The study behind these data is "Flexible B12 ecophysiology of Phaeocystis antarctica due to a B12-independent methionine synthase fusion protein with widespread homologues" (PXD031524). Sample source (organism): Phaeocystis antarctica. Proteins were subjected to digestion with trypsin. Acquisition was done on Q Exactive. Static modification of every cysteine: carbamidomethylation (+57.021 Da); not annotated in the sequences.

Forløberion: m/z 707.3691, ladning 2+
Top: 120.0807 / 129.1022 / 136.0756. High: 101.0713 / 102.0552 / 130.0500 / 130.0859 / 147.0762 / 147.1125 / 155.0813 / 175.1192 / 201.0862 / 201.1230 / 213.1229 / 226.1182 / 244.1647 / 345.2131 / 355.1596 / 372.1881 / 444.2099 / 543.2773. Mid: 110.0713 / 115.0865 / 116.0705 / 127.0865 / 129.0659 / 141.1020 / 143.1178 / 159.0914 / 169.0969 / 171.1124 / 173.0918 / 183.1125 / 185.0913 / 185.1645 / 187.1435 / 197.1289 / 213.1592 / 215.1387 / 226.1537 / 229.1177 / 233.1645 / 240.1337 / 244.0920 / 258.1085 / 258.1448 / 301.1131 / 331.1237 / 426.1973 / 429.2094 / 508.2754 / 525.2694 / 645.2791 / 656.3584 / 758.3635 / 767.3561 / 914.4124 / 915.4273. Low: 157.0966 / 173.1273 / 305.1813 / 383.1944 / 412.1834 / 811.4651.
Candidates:
#1 ISGADLVLTDGPQQ (85%)
#2 none of these (15%)
Modified residues: none; Molecular formula: C60H100N16O23; Theoretical neutral mass: 1412.7147 Da; Precursor error: +6.3 ppm; Bond coverage: 8 of 13; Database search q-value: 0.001; Source protein: Rab GDP dissociation inhibitor (PANT1444_LOCUS17475, A0A7S0HWU8); Location: 463-476; Organism: Phaeocystis antarctica
Peak labels:
101.0713: imm Q
129.0659: y1-18
130.0500: y1-17
147.0762: y1
173.1273: a2
183.1125: b2-18
201.1230: b2
240.1337: b3-18
244.0920: int. GAD
258.1085: y2-17
258.1448: b3
331.1237: int. SGAD
355.1596: y3-17
372.1881: y3
412.1834: y4-17
426.1973: b5-18
429.2094: y4
444.2099: b5
645.2791: y6
656.3584: b7
758.3635: y7